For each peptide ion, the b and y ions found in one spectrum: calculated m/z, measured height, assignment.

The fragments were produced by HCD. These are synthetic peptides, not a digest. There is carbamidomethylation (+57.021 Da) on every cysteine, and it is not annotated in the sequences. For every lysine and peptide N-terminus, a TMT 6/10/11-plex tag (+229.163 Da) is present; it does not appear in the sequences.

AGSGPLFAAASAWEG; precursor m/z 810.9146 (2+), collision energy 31
mz 205.082 h 5 label y2
mz 391.161 h 38 label y3
mz 502.282 h 14 label b4
mz 712.419 h 100 label b6
mz 859.488 h 90 label b7
mz 930.525 h 90 label b8
mz 1001.562 h 71 label b9
mz 1072.599 h 71 label b10
mz 1159.631 h 48 label b11
mz 1230.668 h 76 label b12

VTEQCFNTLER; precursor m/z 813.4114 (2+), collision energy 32
mz 175.119 h 78 label y1
mz 304.162 h 11 label y2
mz 329.239 h 72 label b1
mz 417.246 h 5 label y3
mz 430.286 h 18 label b2
mz 518.293 h 8 label y4
mz 559.329 h 33 label b3
mz 632.336 h 8 label y5
mz 779.405 h 12 label y6
mz 847.418 h 34 label b5
mz 994.487 h 19 label b6
mz 1067.494 h 35 label y8
mz 1108.529 h 21 label b7
mz 1196.536 h 23 label y9
mz 1209.577 h 18 label b8
mz 1297.584 h 100 label y10
mz 1322.661 h 10 label b9
mz 1451.704 h 40 label b10

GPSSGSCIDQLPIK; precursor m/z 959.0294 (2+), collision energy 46
mz 287.192 h 62 label b1
mz 376.276 h 100 label y1
mz 384.244 h 6 label b2
mz 471.276 h 29 label b3
mz 489.360 h 18 label y2
mz 558.308 h 26 label b4
mz 586.413 h 51 label y3
mz 615.330 h 21 label b5
mz 699.497 h 4 label y4
mz 702.362 h 27 label b6
mz 862.393 h 25 label b7
mz 975.477 h 4 label b8
mz 1090.504 h 28 label b9
mz 1218.562 h 5 label b10

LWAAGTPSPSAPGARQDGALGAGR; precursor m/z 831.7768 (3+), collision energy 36
mz 175.119 h 31 label y1
mz 232.140 h 6 label y2
mz 303.178 h 2 label y3
mz 343.254 h 88 label b1
mz 360.199 h 8 label y4
mz 529.334 h 45 label b2
mz 536.286 h 2 label y11 2+
mz 544.320 h 2 label y6
mz 600.371 h 43 label b3
mz 601.342 h 100 label y7
mz 613.323 h 16 label y13 2+
mz 648.842 h 8 label y14 2+
mz 671.408 h 27 label b4
mz 716.369 h 6 label y8
mz 728.429 h 33 label b5
mz 740.884 h 16 label y16 2+
mz 784.400 h 6 label y17 2+
mz 825.452 h 10 label b15 2+
mz 829.477 h 55 label b6
mz 832.927 h 53 label y18 2+
mz 844.427 h 12 label y9
mz 883.451 h 12 label y19 2+
mz 911.961 h 41 label y20 2+
mz 946.994 h 37 label b17 2+
mz 947.480 h 80 label y21 2+
mz 982.998 h 61 label y22 2+
mz 1011.024 h 6 label b19 2+
mz 1013.562 h 20 label b8
mz 1076.038 h 90 label y23 2+
mz 1096.077 h 6 label b21 2+
mz 1160.106 h 20 label b23 2+
mz 1197.646 h 4 label b10
mz 1225.640 h 4 label y13
mz 1268.684 h 8 label b11

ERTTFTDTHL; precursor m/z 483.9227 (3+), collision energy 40
mz 132.102 h 2 label y1
mz 258.161 h 3 label b2 2+
mz 269.161 h 10 label y2
mz 359.213 h 5 label b1
mz 370.208 h 3 label y3
mz 432.742 h 3 label b5 2+
mz 483.266 h 6 label b6 2+
mz 540.780 h 100 label b7 2+
mz 586.283 h 1 label y5
mz 591.304 h 7 label b8 2+
mz 1080.552 h 7 label b7

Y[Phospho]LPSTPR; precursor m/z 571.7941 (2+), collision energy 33
mz 175.119 h 23 label y1
mz 272.172 h 100 label y2
mz 373.219 h 33 label y3
mz 460.251 h 2 label y4
mz 473.200 h 20 label b1
mz 557.304 h 18 label y5
mz 586.284 h 36 label b2
mz 670.388 h 8 label y6
mz 683.337 h 4 label b3
mz 770.369 h 16 label b4
mz 871.416 h 16 label b5
mz 968.469 h 3 label b6

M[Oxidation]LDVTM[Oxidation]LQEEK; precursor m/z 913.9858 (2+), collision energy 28
mz 376.276 h 100 label y1
mz 377.206 h 59 label b1
mz 490.290 h 31 label b2
mz 505.318 h 76 label y2
mz 605.317 h 80 label b3
mz 634.361 h 47 label y3
mz 704.385 h 34 label b4
mz 762.419 h 45 label y4
mz 805.433 h 22 label b5
mz 875.504 h 56 label y5
mz 952.468 h 5 label b6
mz 1022.539 h 8 label y6
mz 1123.587 h 19 label y7
mz 1222.655 h 22 label y8
mz 1337.682 h 6 label y9
mz 1450.766 h 5 label y10

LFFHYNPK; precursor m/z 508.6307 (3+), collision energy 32
mz 237.168 h 11 label y2 2+
mz 294.189 h 2 label y3 2+
mz 343.254 h 5 label b1
mz 376.276 h 22 label y1
mz 387.729 h 63 label b4 2+
mz 444.250 h 3 label y5 2+
mz 469.260 h 15 label b5 2+
mz 473.328 h 100 label y2
mz 490.323 h 19 label b2
mz 526.282 h 27 label b6 2+
mz 574.808 h 1 label b7 2+
mz 587.371 h 32 label y3
mz 637.391 h 83 label b3
mz 750.435 h 19 label y4
mz 774.450 h 27 label b4
mz 937.513 h 2 label b5
mz 1051.556 h 2 label b6

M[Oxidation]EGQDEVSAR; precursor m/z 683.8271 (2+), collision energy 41
mz 175.119 h 100 label y1
mz 246.156 h 11 label y2
mz 333.188 h 14 label y3
mz 377.206 h 6 label b1
mz 432.257 h 45 label y4
mz 506.248 h 6 label b2
mz 561.299 h 93 label y5
mz 563.270 h 3 label b3
mz 676.326 h 23 label y6
mz 691.328 h 4 label b4
mz 804.385 h 5 label y7
mz 806.355 h 9 label b5
mz 861.406 h 49 label y8
mz 935.398 h 11 label b6
mz 990.449 h 32 label y9
mz 1034.466 h 2 label b7

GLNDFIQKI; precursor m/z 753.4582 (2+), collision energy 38
mz 287.192 h 27 label b1
mz 400.276 h 22 label b2
mz 489.360 h 33 label y2
mz 514.319 h 18 label b3
mz 617.418 h 37 label y3
mz 629.346 h 100 label b4
mz 687.911 h 28 label b8 2+
mz 730.502 h 16 label y4
mz 776.414 h 38 label b5
mz 877.571 h 32 label y5
mz 889.498 h 25 label b6
mz 992.598 h 7 label y6
mz 1017.557 h 18 label b7
mz 1106.641 h 9 label y7
mz 1219.725 h 6 label y8

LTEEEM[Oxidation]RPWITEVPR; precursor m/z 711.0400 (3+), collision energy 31
mz 175.119 h 33 label y1
mz 371.240 h 67 label y3
mz 567.787 h 67 label b7 2+
mz 650.845 h 100 label y10 2+
mz 702.387 h 67 label b4
mz 831.430 h 100 label b5
mz 880.940 h 67 label b12 2+
mz 930.474 h 33 label b13 2+
mz 997.547 h 100 label y8

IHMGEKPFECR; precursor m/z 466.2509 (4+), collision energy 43
mz 175.119 h 16 label y1
mz 240.660 h 21 label b2 2+
mz 306.180 h 3 label b3 2+
mz 334.691 h 13 label b4 2+
mz 335.150 h 33 label y2
mz 343.254 h 100 label b1
mz 354.660 h 2 label y5 2+
mz 385.563 h 3 label b6 3+
mz 399.212 h 3 label b5 2+
mz 464.192 h 6 label y3
mz 480.313 h 58 label b2
mz 533.289 h 6 label y6 2+
mz 577.841 h 1 label b6 2+
mz 597.811 h 1 label y7 2+
mz 611.261 h 12 label y4
mz 611.354 h 2 label b3
mz 626.321 h 9 label y8 2+
mz 668.375 h 2 label b4
mz 691.842 h 2 label y9 2+
mz 708.313 h 20 label y5
mz 797.418 h 1 label b5

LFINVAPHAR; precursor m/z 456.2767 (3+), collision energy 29
mz 175.119 h 4 label y1
mz 192.111 h 4 label y3 2+
mz 240.638 h 19 label y4 2+
mz 246.156 h 3 label y2
mz 276.156 h 4 label y5 2+
mz 343.254 h 6 label b1
mz 383.215 h 7 label y3
mz 480.268 h 100 label y4
mz 490.323 h 38 label b2
mz 551.305 h 25 label y5
mz 603.407 h 23 label b3
mz 650.373 h 7 label y6
mz 717.450 h 74 label b4
mz 764.416 h 5 label y7
mz 816.518 h 13 label b5
mz 887.555 h 4 label b6

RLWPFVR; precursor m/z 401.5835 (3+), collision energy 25
mz 175.119 h 47 label y1
mz 193.639 h 18 label b1 2+
mz 250.181 h 12 label b2 2+
mz 259.658 h 34 label y4 2+
mz 274.187 h 7 label y2
mz 343.221 h 18 label b3 2+
mz 352.698 h 1 label y5 2+
mz 386.271 h 2 label b1
mz 391.747 h 9 label b4 2+
mz 421.256 h 21 label y3
mz 465.282 h 63 label b5 2+
mz 499.355 h 3 label b2
mz 514.816 h 50 label b6 2+
mz 518.309 h 100 label y4
mz 685.435 h 3 label b3
mz 704.388 h 12 label y5
mz 817.472 h 6 label y6
mz 929.556 h 9 label b5